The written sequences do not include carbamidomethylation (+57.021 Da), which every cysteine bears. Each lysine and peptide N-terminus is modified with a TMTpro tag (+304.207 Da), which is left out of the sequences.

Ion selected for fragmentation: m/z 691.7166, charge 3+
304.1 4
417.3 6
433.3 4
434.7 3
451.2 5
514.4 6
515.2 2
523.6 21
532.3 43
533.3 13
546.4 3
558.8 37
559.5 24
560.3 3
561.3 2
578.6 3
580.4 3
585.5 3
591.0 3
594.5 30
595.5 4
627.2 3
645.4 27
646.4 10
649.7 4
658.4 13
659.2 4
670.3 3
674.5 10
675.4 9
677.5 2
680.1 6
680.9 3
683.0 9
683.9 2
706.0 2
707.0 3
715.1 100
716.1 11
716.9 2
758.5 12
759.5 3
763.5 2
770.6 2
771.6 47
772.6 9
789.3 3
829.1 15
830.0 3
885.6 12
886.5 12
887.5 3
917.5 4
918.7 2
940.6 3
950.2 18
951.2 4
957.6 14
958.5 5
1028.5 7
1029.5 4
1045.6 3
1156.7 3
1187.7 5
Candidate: QLQDQQAAQILDLER (firm, 99%)
Modifications: only the fixed ones; Elemental formula: C82[13C]7H150N24[15N]2O30; Error: +4.5 ppm; Intensity explained: 75%; Cleavages seen: 13 of 14; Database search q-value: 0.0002; Protein: Pericentrin (PCNT, O95613); Location: 798-812; Species: Homo sapiens; Observed mass: 2072.128 Da; Order not fixed by the main ion series: D4-Q5
Peaks accounted for: [(304.1, "y2"), (417.3, "y3"), (532.3, "y4"), (645.4, "y5"), (758.5, "y6"), (886.5, "y7"), (957.6, "y8"), (1156.7, "y10"), (433.3, "b1"), (546.4, "b2"), (674.5, "b3"), (917.5, "b5"), (1045.6, "b6"), (523.6, "b6(2+)"), (558.8, "b7(2+)"), (1187.7, "b8"), (594.5, "b8(2+)"), (658.4, "b9(2+)"), (715.1, "b10(2+)"), (771.6, "b11(2+)"), (829.1, "b12(2+)"), (885.6, "b13(2+)"), (950.2, "b14(2+)"), (533.3, "y4 iso1"), (646.4, "y5 iso1"), (759.5, "y6 iso1"), (887.5, "y7 iso1"), (918.7, "b5 iso1"), (958.5, "y8 iso1")]

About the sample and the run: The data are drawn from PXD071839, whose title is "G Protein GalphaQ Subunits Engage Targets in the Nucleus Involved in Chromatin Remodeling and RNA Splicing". Sample origin: Homo sapiens. The sample: strain: HEK293A; material: cells; extract: streptavidin pulldown of biotinylated proteins; multiplexed conditions: Galphaq(Q209L)-TurboID, Galphaq(wild type)-TurboID, TurboID-CaaX control. Protein digestion was performed with trypsin. Acquired on Orbitrap Fusion with CID. Fragment tolerance: 0.5 m/z.